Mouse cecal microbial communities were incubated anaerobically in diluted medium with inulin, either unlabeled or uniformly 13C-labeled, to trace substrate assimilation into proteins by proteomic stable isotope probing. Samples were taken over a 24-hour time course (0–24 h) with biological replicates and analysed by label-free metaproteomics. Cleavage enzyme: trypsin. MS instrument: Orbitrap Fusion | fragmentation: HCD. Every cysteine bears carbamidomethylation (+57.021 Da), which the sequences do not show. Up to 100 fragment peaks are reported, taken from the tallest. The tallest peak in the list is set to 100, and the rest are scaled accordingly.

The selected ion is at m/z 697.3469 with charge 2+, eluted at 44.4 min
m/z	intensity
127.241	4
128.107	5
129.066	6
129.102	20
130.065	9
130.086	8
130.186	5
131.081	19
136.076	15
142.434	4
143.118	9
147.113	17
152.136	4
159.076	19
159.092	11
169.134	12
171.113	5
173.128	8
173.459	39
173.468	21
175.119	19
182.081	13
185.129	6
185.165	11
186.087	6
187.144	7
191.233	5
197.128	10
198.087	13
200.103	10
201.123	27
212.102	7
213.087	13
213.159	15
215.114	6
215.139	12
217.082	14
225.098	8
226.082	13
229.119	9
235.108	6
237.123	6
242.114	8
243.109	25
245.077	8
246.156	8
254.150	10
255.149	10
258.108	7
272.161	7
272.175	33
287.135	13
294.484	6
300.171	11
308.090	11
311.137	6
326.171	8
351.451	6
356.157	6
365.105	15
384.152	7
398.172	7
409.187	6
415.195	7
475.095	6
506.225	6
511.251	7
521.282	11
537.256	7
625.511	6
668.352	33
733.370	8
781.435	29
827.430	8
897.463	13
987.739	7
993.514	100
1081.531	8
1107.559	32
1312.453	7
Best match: SAQNPDIFFQAR, 99%
Formula: C62H92N18O19; Calculated mass: 1392.6786 Da; Cleavages seen: 8 of 11; Observed mass: 1392.679 Da; Cleavage: one end was not made by the enzyme; Order not shown by the fragments: S1-A2, P5-D6, F9-Q10
Explained peaks: 131.08 [a2], 159.08 [b2], 175.12 [y1], 246.16 [y2], 287.14 [b3], 326.17 [PDI internal], 384.15 [b4-NH3], 521.28 [y4], 668.35 [y5], 781.44 [y6], 993.51 [y8], 1107.56 [y9]